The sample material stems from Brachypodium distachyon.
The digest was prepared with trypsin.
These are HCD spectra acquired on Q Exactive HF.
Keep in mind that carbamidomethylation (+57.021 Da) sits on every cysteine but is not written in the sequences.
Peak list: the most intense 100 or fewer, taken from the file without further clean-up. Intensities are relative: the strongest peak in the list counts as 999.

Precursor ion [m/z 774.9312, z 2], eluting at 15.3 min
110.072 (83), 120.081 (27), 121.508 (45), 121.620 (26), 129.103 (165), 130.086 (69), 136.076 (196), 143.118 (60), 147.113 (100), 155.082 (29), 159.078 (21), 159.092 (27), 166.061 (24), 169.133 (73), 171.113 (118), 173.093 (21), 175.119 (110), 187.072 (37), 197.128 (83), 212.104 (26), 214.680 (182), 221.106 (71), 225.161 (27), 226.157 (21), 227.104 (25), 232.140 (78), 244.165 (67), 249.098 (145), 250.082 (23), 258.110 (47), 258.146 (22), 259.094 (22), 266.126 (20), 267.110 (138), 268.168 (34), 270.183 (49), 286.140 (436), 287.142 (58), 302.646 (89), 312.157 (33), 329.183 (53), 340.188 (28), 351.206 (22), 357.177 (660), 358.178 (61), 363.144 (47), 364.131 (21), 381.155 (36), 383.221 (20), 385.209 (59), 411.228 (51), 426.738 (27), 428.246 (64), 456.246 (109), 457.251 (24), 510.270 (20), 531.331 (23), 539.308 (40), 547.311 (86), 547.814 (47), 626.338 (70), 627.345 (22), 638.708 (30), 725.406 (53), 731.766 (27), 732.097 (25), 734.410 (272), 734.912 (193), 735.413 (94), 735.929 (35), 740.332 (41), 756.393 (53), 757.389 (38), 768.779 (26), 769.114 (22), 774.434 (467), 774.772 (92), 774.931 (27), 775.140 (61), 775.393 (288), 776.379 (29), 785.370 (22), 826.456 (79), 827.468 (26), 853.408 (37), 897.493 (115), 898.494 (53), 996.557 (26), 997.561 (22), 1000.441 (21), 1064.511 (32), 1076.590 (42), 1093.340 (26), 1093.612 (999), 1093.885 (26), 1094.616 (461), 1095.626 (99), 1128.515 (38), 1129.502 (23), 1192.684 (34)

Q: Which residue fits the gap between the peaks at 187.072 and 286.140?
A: Gap of 99.068 observed, consistent with residue mass 99.068 for valine (V).

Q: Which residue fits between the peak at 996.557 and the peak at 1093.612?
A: The match is proline (P): gap 97.055, residue mass 97.053.

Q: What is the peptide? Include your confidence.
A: ADVAVPVATVSGVHAR
P(correct): 99%

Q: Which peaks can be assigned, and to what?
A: 110.072 = H immonium, 143.118 = VA-CO internal, 155.082 = AT-H2O internal, 159.078 = a2, 169.133 = VP-CO internal, 171.113 = VA internal, 173.093 = AT internal, 175.119 = y1, 187.072 = b2, 197.128 = VP internal, 258.146 = a3, 268.168 = AVP internal, 270.183 = VAV internal, 286.140 = b3, 287.142 = b3 13C, 329.183 = a4, 357.177 = b4, 358.178 = b4 13C, 383.221 = y3, 385.209 = DVAV internal, 456.246 = b5, 457.251 = b5 13C, 539.308 = y5, 547.311 = y11++, 547.814 = y11++ 13C, 626.338 = y6, 627.345 = y6 13C, 725.406 = y7, 774.931 = parent++, 826.456 = y8, 897.493 = y9, 898.494 = y9 13C, 996.557 = y10, 997.561 = y10 13C, 1076.590 = y11-NH3, 1093.612 = y11, 1094.616 = y11 13C, 1095.626 = y11 13C2, 1192.684 = y12

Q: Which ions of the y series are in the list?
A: y1, y3, y5, y6, y7, y8, y9, y10, y11 and y12.

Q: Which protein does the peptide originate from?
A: FHA domain-containing protein (LOC100835270, I1INP0), residues 121 to 136.